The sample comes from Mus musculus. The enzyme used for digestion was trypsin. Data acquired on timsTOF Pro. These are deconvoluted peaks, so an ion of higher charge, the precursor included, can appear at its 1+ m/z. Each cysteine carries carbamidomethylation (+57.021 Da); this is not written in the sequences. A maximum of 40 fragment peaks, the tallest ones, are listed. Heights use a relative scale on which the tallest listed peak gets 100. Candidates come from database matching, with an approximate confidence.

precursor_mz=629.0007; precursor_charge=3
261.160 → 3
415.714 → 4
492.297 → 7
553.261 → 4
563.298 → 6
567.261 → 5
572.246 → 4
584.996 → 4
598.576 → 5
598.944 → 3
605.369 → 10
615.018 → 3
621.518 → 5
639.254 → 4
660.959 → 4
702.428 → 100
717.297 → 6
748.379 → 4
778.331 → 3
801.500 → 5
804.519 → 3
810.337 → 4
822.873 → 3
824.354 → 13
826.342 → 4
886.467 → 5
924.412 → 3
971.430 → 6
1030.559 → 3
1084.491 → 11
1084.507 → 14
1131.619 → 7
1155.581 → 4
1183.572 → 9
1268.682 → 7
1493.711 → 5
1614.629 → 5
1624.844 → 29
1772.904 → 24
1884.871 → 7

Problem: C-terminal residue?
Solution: It is arginine (R).

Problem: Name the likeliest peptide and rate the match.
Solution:
* IFIQDHTNDVPLFLGR	99%

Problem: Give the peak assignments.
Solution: 261.16 b2, 492.30 y4, 605.37 y5, 702.43 y6, 801.50 y7, 886.47 y15^2+, 1030.56 y9, 1084.51 b9, 1131.62 y10, 1155.58 a10, 1183.57 b10, 1268.68 y11, 1624.84 y14

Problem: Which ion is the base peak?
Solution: m/z 702.428: y6, the last 6 residues (PLFLGR), charge 1+.